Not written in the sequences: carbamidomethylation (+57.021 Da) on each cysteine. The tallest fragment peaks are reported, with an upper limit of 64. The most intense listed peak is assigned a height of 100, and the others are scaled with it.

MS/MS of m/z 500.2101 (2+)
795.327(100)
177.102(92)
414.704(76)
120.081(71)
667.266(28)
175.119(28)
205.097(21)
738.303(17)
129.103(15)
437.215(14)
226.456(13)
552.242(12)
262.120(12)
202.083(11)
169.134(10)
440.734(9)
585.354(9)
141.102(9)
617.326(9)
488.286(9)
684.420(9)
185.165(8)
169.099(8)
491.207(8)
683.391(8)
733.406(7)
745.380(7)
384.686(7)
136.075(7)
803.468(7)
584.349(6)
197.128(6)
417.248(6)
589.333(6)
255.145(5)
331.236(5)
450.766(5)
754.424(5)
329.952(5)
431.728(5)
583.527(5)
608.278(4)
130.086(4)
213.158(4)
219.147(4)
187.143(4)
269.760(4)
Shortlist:
#1 GFGADDFDR (very high, 99%)
Theoretical neutral mass: 998.4094 Da
Intensity explained: 56%
Bond coverage: 6 of 8
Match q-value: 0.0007
Measured neutral mass: 998.406 Da
Order not shown by the fragments: G1-F2, F7-D8
Annotation:
120.081,imm. F
175.119,y(1)
177.102,a(2)
205.097,b(2)
262.120,b(3)
437.215,y(3)
491.207,parent-18^2+
552.242,y(4)
667.266,y(5)
738.303,y(6)
795.327,y(7)

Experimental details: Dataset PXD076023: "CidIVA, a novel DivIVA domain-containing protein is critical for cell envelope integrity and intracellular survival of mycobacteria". The sample: organism: Mycobacterium smegmatis; material: cell lysate immunoprecipitate; treatment: anti-FLAG pull-down; time: 12 h growth. Digestion: trypsin. Instrument: orbitrap; fragmentation: HCD.